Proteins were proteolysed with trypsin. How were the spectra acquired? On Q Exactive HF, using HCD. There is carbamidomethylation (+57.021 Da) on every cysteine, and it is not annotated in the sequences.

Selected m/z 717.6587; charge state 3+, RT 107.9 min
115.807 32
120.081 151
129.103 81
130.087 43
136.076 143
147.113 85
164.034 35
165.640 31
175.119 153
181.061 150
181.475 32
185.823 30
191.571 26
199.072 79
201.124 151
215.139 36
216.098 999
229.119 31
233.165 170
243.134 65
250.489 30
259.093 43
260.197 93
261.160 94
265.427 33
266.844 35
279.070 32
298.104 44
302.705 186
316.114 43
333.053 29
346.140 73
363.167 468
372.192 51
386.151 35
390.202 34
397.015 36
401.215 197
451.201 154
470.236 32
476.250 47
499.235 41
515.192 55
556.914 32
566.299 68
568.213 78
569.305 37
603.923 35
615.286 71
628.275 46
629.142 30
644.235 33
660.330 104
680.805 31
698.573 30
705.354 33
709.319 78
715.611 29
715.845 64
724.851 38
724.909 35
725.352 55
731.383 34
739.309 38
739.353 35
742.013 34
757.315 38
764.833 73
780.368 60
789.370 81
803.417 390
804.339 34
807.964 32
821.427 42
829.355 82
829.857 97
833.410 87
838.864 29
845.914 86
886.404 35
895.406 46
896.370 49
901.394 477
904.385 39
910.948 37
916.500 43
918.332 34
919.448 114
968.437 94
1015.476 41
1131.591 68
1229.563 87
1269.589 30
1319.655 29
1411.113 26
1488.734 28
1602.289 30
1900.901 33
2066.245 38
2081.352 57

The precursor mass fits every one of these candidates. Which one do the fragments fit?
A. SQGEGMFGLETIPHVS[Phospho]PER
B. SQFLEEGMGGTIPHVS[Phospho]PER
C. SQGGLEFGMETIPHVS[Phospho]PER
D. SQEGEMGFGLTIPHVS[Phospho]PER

Chosen: B (SQFLEEGMGGTIPHVS[Phospho]PER). Ion matches (b and y): 8 for A, 14 for B, 8 for C and 8 for D.

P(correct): 99%
Marked peaks: 120.081 imm(F) | 175.119 y1+ | 199.072 b2-NH3+ | 215.139 internal TI | 216.098 b2+ | 233.165 internal FL-CO | 243.134 internal LE | 259.093 internal EE | 261.160 internal FL | 298.104 internal EEG-H2O | 316.114 internal EEG | 346.140 b3-NH3+ | 363.167 b3+ | 372.192 internal FLE-H2O | 390.202 internal FLE | 401.215 y3+ | 451.201 y7++ | 470.236 y4-H3PO4+ | 476.250 b4+ | 566.299 y11-H3PO4++ | 568.213 y4+ | 569.305 y5-H3PO4+ | 615.286 y11++ | 660.330 y13-H3PO4++ | 680.805 y12++ | 709.319 y13++ | 724.851 y14-H3PO4++ | 725.352 y14-H3PO4++ isotope | 764.833 y14-H2O++ | 789.370 y15-H3PO4++ | 803.417 y7-H3PO4+ | 804.339 y6+ | 829.355 y15-H2O++ | 829.857 y15-H2O++ isotope | 845.914 y16-H3PO4++ | 901.394 y7+ | 904.385 b8-H2O+ | 916.500 y8-H3PO4+ | 919.448 y17-H3PO4++ | 968.437 y17++ | 1131.591 y11-H3PO4+ | 1229.563 y11+ | 1319.655 y13-H3PO4+